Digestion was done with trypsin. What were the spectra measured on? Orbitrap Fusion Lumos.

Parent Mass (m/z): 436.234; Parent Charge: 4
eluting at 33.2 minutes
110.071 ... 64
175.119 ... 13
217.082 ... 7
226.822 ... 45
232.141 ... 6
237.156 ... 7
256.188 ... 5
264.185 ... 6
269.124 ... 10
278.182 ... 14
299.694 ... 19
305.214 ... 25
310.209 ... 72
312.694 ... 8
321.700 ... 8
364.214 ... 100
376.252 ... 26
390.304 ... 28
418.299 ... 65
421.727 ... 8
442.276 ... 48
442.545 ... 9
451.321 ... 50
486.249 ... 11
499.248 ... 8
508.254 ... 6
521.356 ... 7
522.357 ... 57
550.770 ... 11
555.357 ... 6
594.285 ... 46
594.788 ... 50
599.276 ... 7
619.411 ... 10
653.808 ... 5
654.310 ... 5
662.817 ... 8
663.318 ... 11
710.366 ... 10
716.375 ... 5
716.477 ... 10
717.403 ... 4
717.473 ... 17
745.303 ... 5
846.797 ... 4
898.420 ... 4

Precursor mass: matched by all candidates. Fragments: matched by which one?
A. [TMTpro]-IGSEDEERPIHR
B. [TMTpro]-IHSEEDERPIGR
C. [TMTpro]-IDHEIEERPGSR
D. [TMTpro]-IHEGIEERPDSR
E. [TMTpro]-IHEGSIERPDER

Selected: B, [TMTpro]-IHSEEDERPIGR. The counts of b and y ions that match are 3 for A, 15 for B, 3 for C, 6 for D and 6 for E.

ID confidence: 99%
Ions assigned: 110.071 = imm(H), 175.119 = y1, 217.082 = int. SE, 232.141 = y2, 278.182 = b2^2, 299.694 = y5^2, 305.214 = intact tag, 312.694 = b3-H2O^2, 321.700 = b3^2, 364.214 = y6^2, 390.304 = a1, 418.299 = b1, 421.727 = y7^2, 442.276 = y4, 486.249 = y8^2, 499.248 = b6-H2O^2, 508.254 = b6^2, 550.770 = y9^2, 555.357 = b2, 594.285 = y10^2, 594.788 = y10^2 M+1, 653.808 = y11-H2O^2, 654.310 = y11-H2O^2 M+1, 662.817 = y11^2, 663.318 = y11^2 M+1